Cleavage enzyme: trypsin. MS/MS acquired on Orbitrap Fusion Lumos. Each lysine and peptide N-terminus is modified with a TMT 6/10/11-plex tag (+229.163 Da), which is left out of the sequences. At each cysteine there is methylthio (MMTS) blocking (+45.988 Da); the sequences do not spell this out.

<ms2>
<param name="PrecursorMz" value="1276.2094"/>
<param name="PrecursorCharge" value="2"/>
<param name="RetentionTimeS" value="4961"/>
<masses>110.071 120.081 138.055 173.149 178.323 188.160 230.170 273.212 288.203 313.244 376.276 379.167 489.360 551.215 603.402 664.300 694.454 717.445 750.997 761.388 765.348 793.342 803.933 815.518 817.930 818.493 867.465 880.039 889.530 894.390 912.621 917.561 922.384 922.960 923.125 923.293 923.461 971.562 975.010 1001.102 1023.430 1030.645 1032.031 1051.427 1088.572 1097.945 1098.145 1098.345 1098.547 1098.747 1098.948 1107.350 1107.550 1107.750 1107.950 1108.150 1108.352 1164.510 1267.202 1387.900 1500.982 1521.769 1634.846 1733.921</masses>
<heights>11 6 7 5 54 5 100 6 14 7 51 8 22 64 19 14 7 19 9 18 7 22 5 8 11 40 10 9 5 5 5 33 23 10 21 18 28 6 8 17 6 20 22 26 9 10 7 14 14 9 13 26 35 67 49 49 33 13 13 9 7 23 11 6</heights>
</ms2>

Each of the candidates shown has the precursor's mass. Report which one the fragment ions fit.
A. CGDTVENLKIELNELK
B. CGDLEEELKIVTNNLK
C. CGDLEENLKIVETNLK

Answer: B

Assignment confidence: 99%
Assignments: 230.17 -> tag ion, 376.28 -> y1, 379.17 -> b1, 489.36 -> y2, 551.22 -> b3, 603.40 -> y3, 664.30 -> b4, 694.45 -> y8++, 717.45 -> y4, 751.00 -> y9++, 761.39 -> b9++, 765.35 -> a5, 793.34 -> b5, 815.52 -> y10++, 817.93 -> b10++, 818.49 -> y5, 867.47 -> b11++, 880.04 -> y11++, 894.39 -> a6, 917.56 -> y6, 922.38 -> b6, 975.01 -> b13++, 1001.10 -> y13++, 1023.43 -> a7, 1030.65 -> y7, 1032.03 -> b14++, 1051.43 -> b7, 1088.57 -> b15++, 1164.51 -> b8, 1267.20 -> prec-H2O++, 1387.90 -> y8, 1500.98 -> y9, 1521.77 -> b9, 1634.85 -> b10, 1733.92 -> b11